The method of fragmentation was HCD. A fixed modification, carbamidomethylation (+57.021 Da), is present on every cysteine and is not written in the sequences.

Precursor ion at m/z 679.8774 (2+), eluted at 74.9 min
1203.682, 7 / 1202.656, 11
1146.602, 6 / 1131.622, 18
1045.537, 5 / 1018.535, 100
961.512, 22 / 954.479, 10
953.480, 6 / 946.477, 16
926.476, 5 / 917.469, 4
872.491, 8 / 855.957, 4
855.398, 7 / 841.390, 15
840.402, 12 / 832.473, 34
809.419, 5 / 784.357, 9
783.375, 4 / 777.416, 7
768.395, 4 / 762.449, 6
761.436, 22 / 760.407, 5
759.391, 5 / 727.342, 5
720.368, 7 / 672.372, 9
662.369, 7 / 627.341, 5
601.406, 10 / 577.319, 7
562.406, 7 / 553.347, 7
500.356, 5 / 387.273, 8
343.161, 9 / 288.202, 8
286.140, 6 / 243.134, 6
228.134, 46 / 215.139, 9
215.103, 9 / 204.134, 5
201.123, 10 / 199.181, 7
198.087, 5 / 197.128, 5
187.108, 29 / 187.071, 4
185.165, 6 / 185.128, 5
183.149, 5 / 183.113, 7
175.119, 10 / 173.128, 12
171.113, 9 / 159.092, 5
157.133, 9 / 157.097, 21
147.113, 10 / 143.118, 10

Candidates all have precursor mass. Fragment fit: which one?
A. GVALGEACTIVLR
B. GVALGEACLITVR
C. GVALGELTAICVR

Chosen: A (GVALGEACTIVLR). The b and y ions that match come to 13 for A, 10 for B and 8 for C.

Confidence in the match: 0.99
What each peak is: 143.118 (int VA-CO), 157.097 (b2+), 157.133 (int AL-CO), 171.113 (int VA), 175.119 (y1+), 185.128 (int AL), 187.071 (int GE), 197.128 (int TI-H2O), 215.139 (int TI), 228.134 (b3+), 288.202 (y2+), 387.273 (y3+), 500.356 (y4+), 601.406 (y5+), 761.436 (y6+), 832.473 (y7+), 841.390 (b9-H2O+), 954.479 (b10-H2O+), 961.512 (y8+), 1018.535 (y9+), 1131.622 (y10+), 1202.656 (y11+)